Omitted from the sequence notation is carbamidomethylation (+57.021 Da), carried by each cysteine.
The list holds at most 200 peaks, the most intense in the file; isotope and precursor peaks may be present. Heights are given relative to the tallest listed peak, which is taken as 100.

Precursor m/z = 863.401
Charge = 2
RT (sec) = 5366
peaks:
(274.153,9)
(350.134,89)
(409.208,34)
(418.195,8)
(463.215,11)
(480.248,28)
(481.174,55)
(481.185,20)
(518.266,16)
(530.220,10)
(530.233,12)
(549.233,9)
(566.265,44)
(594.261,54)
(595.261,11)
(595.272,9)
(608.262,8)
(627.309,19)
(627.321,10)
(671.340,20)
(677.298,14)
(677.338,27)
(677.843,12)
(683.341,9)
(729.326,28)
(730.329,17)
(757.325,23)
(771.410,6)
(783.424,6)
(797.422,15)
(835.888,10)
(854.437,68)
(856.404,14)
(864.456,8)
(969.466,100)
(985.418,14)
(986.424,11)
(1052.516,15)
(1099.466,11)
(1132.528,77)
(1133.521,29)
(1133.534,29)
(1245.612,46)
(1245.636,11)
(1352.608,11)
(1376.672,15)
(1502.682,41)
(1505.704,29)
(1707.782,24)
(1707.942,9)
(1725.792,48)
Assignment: GYEMLYDGGLFAFDK
Match confidence: 99%
PTMs: none
Elemental formula: C81H112N16O24S
Bond coverage: 10 of 14
Protein match: Uncharacterized protein (A0A6M4B9V7)
Protein positions: 44-58
Specificity: one end was not made by the enzyme
Residues the ladder does not order: G1-Y2, G9-L10, F13-K15
What each peak is:
mz,ion
409.208,y3
480.248,y4
627.309,y5
797.422,y7
854.437,y8
969.466,y9
1132.528,y10
1245.612,y11
1376.672,y12
1505.704,y13
350.134,b3
481.174,b4
594.261,b5
757.325,b6
1099.466,b10
463.215,y4-NH3
566.265,a5
729.326,a6
595.261,b5 M+1
730.329,a6 M+1
1133.534,y10 M+1

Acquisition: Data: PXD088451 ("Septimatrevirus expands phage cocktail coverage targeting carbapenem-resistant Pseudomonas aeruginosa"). Protease used: trypsin. What were the spectra measured on? timsTOF HT.